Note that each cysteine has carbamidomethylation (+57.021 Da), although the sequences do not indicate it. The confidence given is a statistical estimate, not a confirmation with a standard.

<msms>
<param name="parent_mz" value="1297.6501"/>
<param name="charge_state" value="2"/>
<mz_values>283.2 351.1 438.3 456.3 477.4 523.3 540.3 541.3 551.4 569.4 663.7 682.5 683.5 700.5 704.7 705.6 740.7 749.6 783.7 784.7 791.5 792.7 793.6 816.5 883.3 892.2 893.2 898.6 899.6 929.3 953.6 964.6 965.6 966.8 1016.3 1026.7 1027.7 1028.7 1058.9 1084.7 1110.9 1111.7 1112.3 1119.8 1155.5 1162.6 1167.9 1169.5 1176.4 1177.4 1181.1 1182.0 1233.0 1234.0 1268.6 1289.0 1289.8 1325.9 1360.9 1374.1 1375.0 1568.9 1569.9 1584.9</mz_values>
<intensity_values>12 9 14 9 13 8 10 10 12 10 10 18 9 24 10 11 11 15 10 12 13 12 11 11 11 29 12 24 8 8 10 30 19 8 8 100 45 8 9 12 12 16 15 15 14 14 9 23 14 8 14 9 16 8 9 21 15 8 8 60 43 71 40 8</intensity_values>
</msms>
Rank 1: KEDRFDVHQLANDPYLLPHMR
Confidence: 0.99
Molecular formula: C115H176N34O33S
Explained intensity: 32%
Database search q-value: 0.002
Measured neutral mass: 2593.286 Da
Order not shown by the fragments: K1-E2, R4-D6, V7-H8, A11-D13, P14-L17, P18-R21
Peak labels: 540.3 (y4); 1026.7 (y8); 784.7 (y13++); 1111.7 (y18++); 1169.5 (y19++); 791.5 (b6); 1155.5 (b9); 1268.6 (b10); 1568.9 (b13); 523.3 (y4-NH3); 749.6 (y6-NH3); 1289.0 (p-H2O++); 1569.9 (b13 isotope)

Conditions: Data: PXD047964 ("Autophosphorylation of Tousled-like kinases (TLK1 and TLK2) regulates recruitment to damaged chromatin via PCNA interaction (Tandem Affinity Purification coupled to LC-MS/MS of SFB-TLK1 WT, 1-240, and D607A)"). Taxonomy: Homo sapiens. Sample conditions: strain: HEK293T; material: cells; treatment: tandem affinity purification with SFB-TLK1 bait; extract: streptavidin and S-protein affinity purified complexes. The peptides result from digestion with trypsin. The measurements were made on Orbitrap Fusion Lumos. Low-resolution MS/MS; allow 0.5 m/z on fragment masses.